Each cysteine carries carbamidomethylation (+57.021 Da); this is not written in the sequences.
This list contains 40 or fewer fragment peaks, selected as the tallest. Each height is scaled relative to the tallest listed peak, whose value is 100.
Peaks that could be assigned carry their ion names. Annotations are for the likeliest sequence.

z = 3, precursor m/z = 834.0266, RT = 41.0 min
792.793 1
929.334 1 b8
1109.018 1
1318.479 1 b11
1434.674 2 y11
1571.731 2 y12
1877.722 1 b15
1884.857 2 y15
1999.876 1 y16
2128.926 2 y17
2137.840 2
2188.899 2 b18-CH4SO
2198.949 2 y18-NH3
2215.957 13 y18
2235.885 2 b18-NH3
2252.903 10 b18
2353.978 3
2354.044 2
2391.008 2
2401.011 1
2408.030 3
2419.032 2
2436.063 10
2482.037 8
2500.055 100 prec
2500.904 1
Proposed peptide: M(ox)HSEDSPEHHDHQFFFLDTK
Reliability: 0.99
PTMs: oxidation on M1
Formula: C110H150N30O36S
Explained intensity: 80%
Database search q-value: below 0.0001
Observed mass: 2499.058 Da
Residues whose order the peaks leave open: M1-H2, S6-E8, H10-D11, H12-F15, F16-D18, T19-K20

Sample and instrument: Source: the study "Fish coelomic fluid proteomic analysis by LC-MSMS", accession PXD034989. The protease used was trypsin. Note that the instrument was timsTOF Pro.